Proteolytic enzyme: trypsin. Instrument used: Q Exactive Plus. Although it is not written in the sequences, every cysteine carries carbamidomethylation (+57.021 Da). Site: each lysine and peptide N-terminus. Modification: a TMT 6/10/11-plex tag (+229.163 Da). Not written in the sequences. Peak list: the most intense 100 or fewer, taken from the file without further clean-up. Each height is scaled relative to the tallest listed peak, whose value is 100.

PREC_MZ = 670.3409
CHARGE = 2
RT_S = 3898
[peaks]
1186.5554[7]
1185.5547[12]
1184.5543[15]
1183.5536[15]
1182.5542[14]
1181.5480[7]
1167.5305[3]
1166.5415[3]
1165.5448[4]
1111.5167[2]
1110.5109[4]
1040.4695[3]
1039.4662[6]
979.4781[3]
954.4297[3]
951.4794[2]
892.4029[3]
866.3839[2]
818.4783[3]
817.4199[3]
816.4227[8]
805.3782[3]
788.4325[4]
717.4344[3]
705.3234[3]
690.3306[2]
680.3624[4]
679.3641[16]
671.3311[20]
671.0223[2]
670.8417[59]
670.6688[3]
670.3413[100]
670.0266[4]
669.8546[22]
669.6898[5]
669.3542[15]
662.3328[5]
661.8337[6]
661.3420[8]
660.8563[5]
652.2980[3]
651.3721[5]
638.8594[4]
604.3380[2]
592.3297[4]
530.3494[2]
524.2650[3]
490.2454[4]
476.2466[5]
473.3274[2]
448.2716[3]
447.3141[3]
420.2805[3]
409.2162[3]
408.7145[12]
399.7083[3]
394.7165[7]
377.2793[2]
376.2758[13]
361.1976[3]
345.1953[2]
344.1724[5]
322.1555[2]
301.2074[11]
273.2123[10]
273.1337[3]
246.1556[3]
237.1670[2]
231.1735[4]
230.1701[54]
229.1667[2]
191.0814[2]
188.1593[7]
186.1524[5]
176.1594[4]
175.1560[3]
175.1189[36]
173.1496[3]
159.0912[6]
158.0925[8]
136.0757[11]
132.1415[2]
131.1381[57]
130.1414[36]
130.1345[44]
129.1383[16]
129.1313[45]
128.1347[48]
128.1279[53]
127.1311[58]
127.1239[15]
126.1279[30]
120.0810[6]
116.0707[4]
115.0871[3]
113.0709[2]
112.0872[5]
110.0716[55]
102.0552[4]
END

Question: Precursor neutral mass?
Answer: From (m/z − 1.00728) × 2 we get 1338.667 Da.

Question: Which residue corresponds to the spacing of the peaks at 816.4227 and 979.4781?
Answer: The observed gap, 163.0554, agrees with the residue mass of tyrosine (Y), 163.0633.

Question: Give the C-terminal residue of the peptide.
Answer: Arginine, i.e. R.

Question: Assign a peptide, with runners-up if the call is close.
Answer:
1. AFSGSHYWR: 99%

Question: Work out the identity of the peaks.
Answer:
parent++: 670.3413
parent++ M+1: 670.8417
reporter: 127.1311
reporter: 131.1381
imm. H: 110.0716
tag ion: 230.1701
reporter: 128.1279
reporter: 128.1347
reporter: 129.1313
reporter: 130.1345
y1+: 175.1189
reporter: 130.1414
reporter: 126.1279
reporter: 129.1383
b5+: 679.3641
reporter: 127.1239
b6++: 408.7145
imm. Y: 136.0757
b1+: 301.2074
a1+: 273.2123
parent-H2O++: 661.3420
y1-NH3+: 158.0925
b6+: 816.4227
y8+: 1039.4662
imm. W: 159.0912
imm. F: 120.0810
parent-NH3++: 661.8337
parent-NH3++ M+1: 662.3328
y2-NH3+: 344.1724
imm. R-NH3: 112.0872
b7++: 490.2454
b4+: 592.3297
tag ion M+1: 231.1735
b8+: 1165.5448
b5+ M+1: 680.3624
b7+: 979.4781
b6-H2O++: 399.7083
b2+: 448.2716
y2+: 361.1976
b6+ M+1: 817.4199
b6++ M+1: 409.2162
y3+: 524.2650
y7+: 892.4029
y6+: 805.3782
y8+ M+1: 1040.4695
b8+ M+1: 1166.5415
a2+: 420.2805
reporter M+1: 132.1415

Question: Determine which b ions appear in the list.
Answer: b1, b2, b4, b5, b6, b7 and b8.